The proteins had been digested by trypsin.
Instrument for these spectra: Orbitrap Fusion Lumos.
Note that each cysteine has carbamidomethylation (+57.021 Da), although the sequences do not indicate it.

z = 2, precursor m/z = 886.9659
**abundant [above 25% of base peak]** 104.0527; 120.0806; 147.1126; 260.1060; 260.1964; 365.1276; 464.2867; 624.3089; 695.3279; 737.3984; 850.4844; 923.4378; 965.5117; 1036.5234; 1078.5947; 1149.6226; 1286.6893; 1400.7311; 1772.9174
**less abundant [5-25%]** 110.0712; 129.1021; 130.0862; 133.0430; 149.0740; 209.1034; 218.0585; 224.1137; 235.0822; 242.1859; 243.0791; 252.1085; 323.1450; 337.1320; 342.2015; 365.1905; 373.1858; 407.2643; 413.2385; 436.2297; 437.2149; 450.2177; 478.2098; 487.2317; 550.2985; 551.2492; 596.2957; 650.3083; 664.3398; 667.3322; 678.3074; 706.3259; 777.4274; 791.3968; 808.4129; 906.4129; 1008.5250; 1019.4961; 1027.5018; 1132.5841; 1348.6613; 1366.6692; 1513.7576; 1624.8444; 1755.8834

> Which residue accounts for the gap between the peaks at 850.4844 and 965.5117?
The gap comes to 115.0273. The residue that fits is aspartate (D), residue mass 115.0269.

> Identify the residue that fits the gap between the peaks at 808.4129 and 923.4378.
The distance between the peaks is 115.0249, which fits the residue mass of aspartate (D), 115.0269.

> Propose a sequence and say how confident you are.
- MQINHAIDIICGFLK (99%)

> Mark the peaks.
b2 at 260.1060 | b8 at 923.4378 | b9 at 1036.5234 | prec at 1772.9174 | y9 at 1078.5947 | b6 at 695.3279 | y11 at 1286.6893 | y8 at 965.5117 | y2 at 260.1964 | imm F at 120.0806 | y1 at 147.1126 | internal CGF at 365.1276 | y4 at 464.2867 | y6 at 737.3984 | imm M at 104.0527 | y7 at 850.4844 | y12 at 1400.7311 | y1-H2O at 129.1021 | b7 at 808.4129 | imm H at 110.0712 | internal NH at 252.1085 | y1-NH3 at 130.0862 | b12 at 1366.6692 | a9 at 1008.5250 | internal NHA at 323.1450 | internal CG at 218.0585 | internal ICGF at 478.2098 | a6 at 667.3322 | internal HA at 209.1034 | b3 at 373.1858 | b2-NH3 at 243.0791 | b8-NH3 at 906.4129 | internal INH at 365.1905 | internal HAID at 437.2149 | internal INHA at 436.2297 | b6-NH3 at 678.3074 | imm C(cam) at 133.0430 | b10-NH3 at 1132.5841 | internal AIDI at 413.2385 | y3 at 407.2643 | b9-NH3 at 1019.4961 | b4 at 487.2317 | y2-H2O at 242.1859 | internal NH-CO at 224.1137 | y14-NH3 at 1624.8444 | internal IDI at 342.2015

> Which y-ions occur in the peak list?
y1, y2, y3, y4, y6, y7, y8, y9, y11 and y12.